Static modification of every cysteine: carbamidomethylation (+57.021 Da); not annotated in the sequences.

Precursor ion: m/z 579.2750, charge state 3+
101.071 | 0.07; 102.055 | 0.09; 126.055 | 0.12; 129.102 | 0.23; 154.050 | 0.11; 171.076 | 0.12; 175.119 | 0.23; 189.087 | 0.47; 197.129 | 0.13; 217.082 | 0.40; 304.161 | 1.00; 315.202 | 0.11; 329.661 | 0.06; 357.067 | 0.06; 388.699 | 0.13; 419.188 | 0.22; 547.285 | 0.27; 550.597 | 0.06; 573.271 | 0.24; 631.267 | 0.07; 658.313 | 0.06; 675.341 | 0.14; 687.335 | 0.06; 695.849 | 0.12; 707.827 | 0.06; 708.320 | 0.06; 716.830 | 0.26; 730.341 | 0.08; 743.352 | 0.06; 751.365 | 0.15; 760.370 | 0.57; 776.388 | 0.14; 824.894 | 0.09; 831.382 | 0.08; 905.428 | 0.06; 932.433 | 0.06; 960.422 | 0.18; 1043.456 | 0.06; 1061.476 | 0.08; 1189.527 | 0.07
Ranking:
* SEEERVTETQKN[Deamidated]ER [almost certain, 99%]
Modifications: deamidation on N12
Formula: C68H114N22O31
Calculated monoisotopic mass: 1734.8020 Da
Precursor error: +0.7 ppm
Intensity explained: 85%
Backbone bonds with an ion: 12 of 13
From protein: Radixin (Rdx, P26043)
Protein positions: 510-523
Matched peaks:
101.071 | 0.07 <Imm-Q>; 102.055 | 0.09 <Imm-E>; 126.055 | 0.12 <?>; 129.102 | 0.23 <?>; 154.050 | 0.11 <?>; 171.076 | 0.12 <?>; 175.119 | 0.23 <y1>; 189.087 | 0.47 <a2>; 197.129 | 0.13 <?>; 217.082 | 0.40 <b2>; 304.161 | 1.00 <y2>; 315.202 | 0.11 <?>; 329.661 | 0.06 <y5-NH3 2+>; 357.067 | 0.06 <?>; 388.699 | 0.13 <y6 2+>; 419.188 | 0.22 <y3>; 547.285 | 0.27 <y4>; 550.597 | 0.06 <?>; 573.271 | 0.24 <p-H2O 3+>; 631.267 | 0.07 <b5>; 658.313 | 0.06 <y5-NH3>; 675.341 | 0.14 <y5>; 687.335 | 0.06 <y11-NH3 2+>; 695.849 | 0.12 <y11 2+>; 707.827 | 0.06 <b12-H2O 2+>; 708.320 | 0.06 <b12-NH3 2+>; 716.830 | 0.26 <b12 2+>; 730.341 | 0.08 <b6>; 743.352 | 0.06 <?>; 751.365 | 0.15 <y12-H2O 2+>; 760.370 | 0.57 <y12 2+>; 776.388 | 0.14 <y6>; 824.894 | 0.09 <y13 2+>; 831.382 | 0.08 <b7>; 905.428 | 0.06 <y7>; 932.433 | 0.06 <a8>; 960.422 | 0.18 <b8>; 1043.456 | 0.06 <b9-H2O>; 1061.476 | 0.08 <b9>; 1189.527 | 0.07 <b10>

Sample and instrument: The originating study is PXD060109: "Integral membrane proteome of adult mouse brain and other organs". Sample species: Mus musculus. Experimental condition: genotype: wild type; material: kidney; extract: integral membrane fraction (carbonate-extracted); time: adult. Digestion protease: trypsin.